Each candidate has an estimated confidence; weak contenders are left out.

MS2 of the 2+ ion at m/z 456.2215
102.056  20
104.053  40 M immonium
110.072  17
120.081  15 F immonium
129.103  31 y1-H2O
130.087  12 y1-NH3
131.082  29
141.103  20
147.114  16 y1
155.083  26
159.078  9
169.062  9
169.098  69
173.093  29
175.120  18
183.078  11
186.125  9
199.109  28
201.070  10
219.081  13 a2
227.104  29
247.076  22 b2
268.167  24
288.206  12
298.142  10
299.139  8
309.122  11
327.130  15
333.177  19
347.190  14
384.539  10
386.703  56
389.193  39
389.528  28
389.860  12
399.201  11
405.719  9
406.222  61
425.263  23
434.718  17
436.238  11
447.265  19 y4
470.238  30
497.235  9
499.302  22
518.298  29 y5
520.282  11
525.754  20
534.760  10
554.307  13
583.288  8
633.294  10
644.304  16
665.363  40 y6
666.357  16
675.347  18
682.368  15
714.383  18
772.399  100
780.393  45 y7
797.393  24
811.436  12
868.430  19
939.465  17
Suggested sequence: MDFAGKDK, 0.99
Modifications: none | Theoretical neutral mass: 910.4219 Da | Precursor error: +7.2 ppm | Matched intensity: 20% | Backbone bonds with an ion: 5 of 7 | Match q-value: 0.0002 | Source protein: Demethylmenaquinone methyltransferase (menG, A0A8S0XWG5) | Protein's organism: Acididesulfobacillus acetoxydans
Probable co-eluting peptide: EAPEAADQEHLR, charge 3, m/z 455.89; its peaks: 175.120 (y1) | 288.206 (y2) | 298.142 (b3) | 425.263 (y3) | 554.307 (y4) | 682.368 (y5) | 797.393 (y6) | 868.430 (y7) | 939.465 (y8)

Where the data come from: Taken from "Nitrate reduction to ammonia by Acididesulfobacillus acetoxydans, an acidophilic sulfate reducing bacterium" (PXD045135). Derived from Acididesulfobacillus acetoxydans. The digesting enzyme was trypsin. Which instrument and fragmentation? Orbitrap Exploris 480 and HCD.